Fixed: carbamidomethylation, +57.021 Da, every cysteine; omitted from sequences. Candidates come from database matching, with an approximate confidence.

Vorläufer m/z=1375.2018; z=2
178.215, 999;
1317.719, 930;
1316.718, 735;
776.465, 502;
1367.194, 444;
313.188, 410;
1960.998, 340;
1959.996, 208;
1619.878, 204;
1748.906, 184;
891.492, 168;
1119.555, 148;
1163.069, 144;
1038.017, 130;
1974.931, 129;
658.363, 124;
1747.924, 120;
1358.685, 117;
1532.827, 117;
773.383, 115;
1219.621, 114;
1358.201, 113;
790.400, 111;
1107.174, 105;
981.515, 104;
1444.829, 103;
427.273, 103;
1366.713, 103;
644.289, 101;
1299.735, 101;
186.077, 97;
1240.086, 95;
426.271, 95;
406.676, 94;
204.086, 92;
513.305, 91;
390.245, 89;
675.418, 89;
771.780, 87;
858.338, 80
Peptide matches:
* AIQLSYNPDESSKPNTIDTATLKSR (0.90)
Elemental formula: C117H193N33O43; Precursor mass error: -1.4 ppm; Backbone bonds with an ion: 11 of 24; Measured neutral mass: 2748.389 Da
Fragment assignments: 1317.719 [y12 M+1] | 1316.718 [y12] | 776.465 [y7] | 313.188 [b3] | 1960.998 [y18 M+1] | 1959.996 [y18] | 891.492 [y8] | 1038.017 [b19^2] | 658.363 [b6-H2O] | 1747.924 [y16] | 773.383 [b7-NH3] | 790.400 [b7] | 1444.829 [y13] | 1366.713 [parent-NH3^2] | 644.289 [int(PDESSK)] | 426.271 [b4] | 513.305 [b5] | 390.245 [y3] | 675.418 [y6]

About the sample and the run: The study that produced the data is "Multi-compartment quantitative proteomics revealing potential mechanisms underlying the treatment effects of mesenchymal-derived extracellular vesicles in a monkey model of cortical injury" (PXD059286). Sample source (organism): Macaca mulatta. Recorded for this sample: material: depleted plasma; health: cortical injury of primary motor cortex; time: 14 days after injury (before second infusion). The protease used was trypsin. MS2 spectra: HCD, acquired on Orbitrap Fusion Lumos.